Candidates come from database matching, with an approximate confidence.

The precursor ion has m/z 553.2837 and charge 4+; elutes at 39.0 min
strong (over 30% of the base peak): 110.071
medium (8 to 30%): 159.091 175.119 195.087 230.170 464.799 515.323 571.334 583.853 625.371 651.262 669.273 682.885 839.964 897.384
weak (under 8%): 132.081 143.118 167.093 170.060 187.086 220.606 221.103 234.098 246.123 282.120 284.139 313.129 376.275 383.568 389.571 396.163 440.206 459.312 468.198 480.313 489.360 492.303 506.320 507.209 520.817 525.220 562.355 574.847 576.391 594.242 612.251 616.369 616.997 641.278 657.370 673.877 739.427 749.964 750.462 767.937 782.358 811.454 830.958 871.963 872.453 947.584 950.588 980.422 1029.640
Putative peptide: HGSWGSGLDM[Oxidation]HTK[TMT6plex]PWIR - firm
PTMs: oxidation on M10 and a TMT 6/10/11-plex tag on K13; Molecular formula: C96[13C]4H149N28[15N]O26S; Intensity explained: 77%; Bonds covered: 13 of 16; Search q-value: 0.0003; From protein: Betaine--homocysteine S-methyltransferase 1 (Bhmt, O35490); Position in protein: 328-344; Observed mass: 2209.106 Da; Order not fixed by the main ion series: H1-G2, P14-I16
Marked peaks: 110.071 immonium H, 159.091 immonium W, 167.093 a2, 175.119 y1, 195.087 b2, 230.170 whole tag, 282.120 b3, 284.139 int PW, 389.571 y7+++, 440.206 a4, 459.312 int TK[TMT6plex], 464.799 y5++, 468.198 b4, 506.320 y6-H2O++, 507.209 b5-H2O, 515.323 y6++, 525.220 b5, 571.334 y4, 574.847 y7-H2O++, 583.853 y7++, 594.242 b6-H2O, 612.251 b6, 625.371 y8-CH4SO++, 641.278 a7, 651.262 b7-H2O, 657.370 y8++, 669.273 b7, 782.358 b8, 839.964 y13-CH4SO++, 871.963 y13++, 897.384 b9, 980.422 b10-CH4SO, 1029.640 y6

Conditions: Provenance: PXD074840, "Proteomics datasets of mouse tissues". The sample comes from Mus musculus. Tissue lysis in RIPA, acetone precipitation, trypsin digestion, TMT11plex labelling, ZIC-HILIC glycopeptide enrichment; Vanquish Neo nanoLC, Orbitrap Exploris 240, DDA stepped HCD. Sample conditions: strain: C57BL/6N; sex: male and female mixed in TMT set. Peptides were produced with trypsin as the protease. Spectra were acquired by HCD fragmentation; the instrument was Orbitrap Exploris 240.